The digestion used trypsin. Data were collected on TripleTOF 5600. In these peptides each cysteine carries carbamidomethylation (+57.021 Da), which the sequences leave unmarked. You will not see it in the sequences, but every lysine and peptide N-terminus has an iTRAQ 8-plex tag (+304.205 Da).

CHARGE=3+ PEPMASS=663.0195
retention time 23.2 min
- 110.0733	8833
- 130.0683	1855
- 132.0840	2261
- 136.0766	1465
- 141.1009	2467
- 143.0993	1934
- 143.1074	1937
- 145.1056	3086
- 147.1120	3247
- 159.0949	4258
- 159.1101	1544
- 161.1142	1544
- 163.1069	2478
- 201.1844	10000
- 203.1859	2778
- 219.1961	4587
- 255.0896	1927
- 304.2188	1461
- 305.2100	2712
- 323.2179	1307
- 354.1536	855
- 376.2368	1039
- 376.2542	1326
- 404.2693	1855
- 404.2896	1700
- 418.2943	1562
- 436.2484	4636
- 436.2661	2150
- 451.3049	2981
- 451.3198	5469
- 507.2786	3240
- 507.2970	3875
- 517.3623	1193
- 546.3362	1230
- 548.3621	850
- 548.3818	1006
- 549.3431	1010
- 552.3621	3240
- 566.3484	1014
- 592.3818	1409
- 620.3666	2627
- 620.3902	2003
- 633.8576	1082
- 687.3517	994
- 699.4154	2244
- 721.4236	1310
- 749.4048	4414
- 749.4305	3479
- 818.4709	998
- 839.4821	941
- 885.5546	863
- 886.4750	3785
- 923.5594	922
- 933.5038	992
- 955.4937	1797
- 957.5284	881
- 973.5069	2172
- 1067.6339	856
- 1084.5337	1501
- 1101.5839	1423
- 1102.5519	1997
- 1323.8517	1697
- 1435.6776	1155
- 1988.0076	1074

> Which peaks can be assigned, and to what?
110.0733 immonium H | 451.3198 y1 | 436.2484 b1 | 749.4048 b4 | 507.2970 b2 | 886.4750 b5 | 552.3621 y2 | 305.2100 whole tag | 620.3666 b3 | 973.5069 b6 | 1102.5519 b7 | 955.4937 b6-H2O | 1084.5337 b7-H2O | 1101.5839 y6 | 592.3818 a3 | 721.4236 a4 | 1435.6776 b9

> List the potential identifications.
1. MALEHSEWFTK (0.99)

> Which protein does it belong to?
Protein CROWDED NUCLEI (Ahy_B01g053193, A0A445ARD3), residues 596 to 606; number of other genes with the same peptide: 1.